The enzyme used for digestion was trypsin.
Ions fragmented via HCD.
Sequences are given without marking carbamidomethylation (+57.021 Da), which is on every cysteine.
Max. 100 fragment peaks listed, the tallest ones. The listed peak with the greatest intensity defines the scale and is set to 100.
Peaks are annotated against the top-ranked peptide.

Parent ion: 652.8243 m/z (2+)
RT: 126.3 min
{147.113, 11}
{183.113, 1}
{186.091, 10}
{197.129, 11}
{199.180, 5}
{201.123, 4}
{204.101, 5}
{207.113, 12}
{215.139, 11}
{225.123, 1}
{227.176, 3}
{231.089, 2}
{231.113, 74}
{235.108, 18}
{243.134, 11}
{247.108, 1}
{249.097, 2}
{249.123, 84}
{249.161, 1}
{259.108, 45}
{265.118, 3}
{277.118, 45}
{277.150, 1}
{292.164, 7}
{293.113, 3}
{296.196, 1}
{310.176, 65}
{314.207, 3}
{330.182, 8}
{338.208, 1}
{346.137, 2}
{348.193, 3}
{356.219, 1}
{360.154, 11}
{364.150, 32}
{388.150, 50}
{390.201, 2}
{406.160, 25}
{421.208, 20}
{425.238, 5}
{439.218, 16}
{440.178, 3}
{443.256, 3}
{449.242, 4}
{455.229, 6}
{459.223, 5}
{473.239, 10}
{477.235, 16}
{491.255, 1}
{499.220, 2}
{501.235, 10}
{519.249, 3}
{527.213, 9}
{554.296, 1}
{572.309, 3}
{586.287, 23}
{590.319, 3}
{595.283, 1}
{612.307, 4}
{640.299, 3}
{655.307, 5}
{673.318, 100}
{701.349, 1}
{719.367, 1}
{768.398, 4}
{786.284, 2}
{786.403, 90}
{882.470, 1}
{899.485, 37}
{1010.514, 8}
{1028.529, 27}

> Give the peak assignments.
y5 (673.318); y6 (786.403); a2 (249.123); y2 (310.176); b3-H2O (388.150); b2 (277.118); b2-H2O (259.108); y7 (899.485); internal-SFE (364.150); y8 (1028.529); b3 (406.160); y4 (586.287); y3-H2O (421.208); internal-SF (235.108); y3 (439.218); internal-ISFE (477.235); internal-SF-CO (207.113); internal-EI-CO (215.139); y1 (147.113); internal-EI (243.134); b4-H2O (501.235); internal-SFEY (527.213); internal-ISF-H2O (330.182); y8-H2O (1010.514); y2-H2O (292.164); internal-II-CO (199.180); y5-H2O (655.307); y6-H2O (768.398); internal-IS (201.123); internal-EY (293.113); internal-EY-CO (265.118); internal-ISF (348.193); b4 (519.249); internal-II (227.176); internal-IIS (314.207); internal-FEY (440.178); internal-SFE-H2O (346.137); internal-FEI (390.201); internal-IIS-H2O (296.196); internal-EI-H2O (225.123); internal-EII (356.219); b6 (719.367); internal-EII-H2O (338.208); b6-H2O (701.349); internal-IS-H2O (183.113)

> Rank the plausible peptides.
EFEIISFEYK (prob. 0.99)

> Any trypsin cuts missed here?
There are none.

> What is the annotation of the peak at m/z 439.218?
Ion: y3. m/z: 439.218. Corresponds to the last 3 residues (EYK), charge 1+.

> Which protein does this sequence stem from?
Transcription elongation factor GreA (greA, Q6ML22, Bdellovibrio bacteriovorus), residues 153 to 162.

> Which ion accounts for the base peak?
The ion y5 gives the peak at m/z 673.318; it corresponds to the last 5 residues (SFEYK), charge 1+.